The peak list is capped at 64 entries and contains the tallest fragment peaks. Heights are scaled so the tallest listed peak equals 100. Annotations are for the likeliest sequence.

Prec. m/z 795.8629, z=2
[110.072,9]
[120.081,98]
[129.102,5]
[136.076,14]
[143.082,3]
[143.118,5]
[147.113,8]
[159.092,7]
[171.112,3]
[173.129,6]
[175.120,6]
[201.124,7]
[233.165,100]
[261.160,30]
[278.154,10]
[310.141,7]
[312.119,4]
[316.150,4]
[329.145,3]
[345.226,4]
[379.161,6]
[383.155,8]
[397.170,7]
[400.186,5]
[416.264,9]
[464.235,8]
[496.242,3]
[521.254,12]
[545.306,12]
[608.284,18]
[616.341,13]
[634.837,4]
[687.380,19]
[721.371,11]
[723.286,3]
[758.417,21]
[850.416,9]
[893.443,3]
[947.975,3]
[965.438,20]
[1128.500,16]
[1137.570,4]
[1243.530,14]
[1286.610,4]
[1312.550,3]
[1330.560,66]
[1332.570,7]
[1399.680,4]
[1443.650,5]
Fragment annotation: {"147.113": "y1 +K", "278.154": "y2 +M", "464.235": "y3 +W", "521.254": "y4 +G", "608.284": "y5 +S", "721.371": "y6 +L", "850.416": "y7 +E", "965.438": "y8 +D", "1128.500": "y9 +Y", "1243.530": "y10 +D", "1330.560": "y11 +S", "1443.650": "y12 +L", "261.160": "b2 +FL", "129.102": "y1-H2O", "1312.550": "y11-H2O", "233.165": "a2", "173.129": "internal LS-CO", "201.124": "internal LS", "316.150": "internal LSD", "120.081": "imm. F", "136.076": "imm. Y", "159.092": "imm. W"}
Proposed sequence: FLSDYDELSGWMK (0.99)
PTMs: none; Calculated monoisotopic mass: 1589.7072 Da; Error: +2.5 ppm; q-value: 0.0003; Species: Mus musculus; Observed mass: 1589.711 Da; Order taken from the database: none

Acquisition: Sample source (organism): Mus musculus. Conditions of this sample: material: brain. Proteolysis was carried out with trypsin. The peptides were measured on Q Exactive.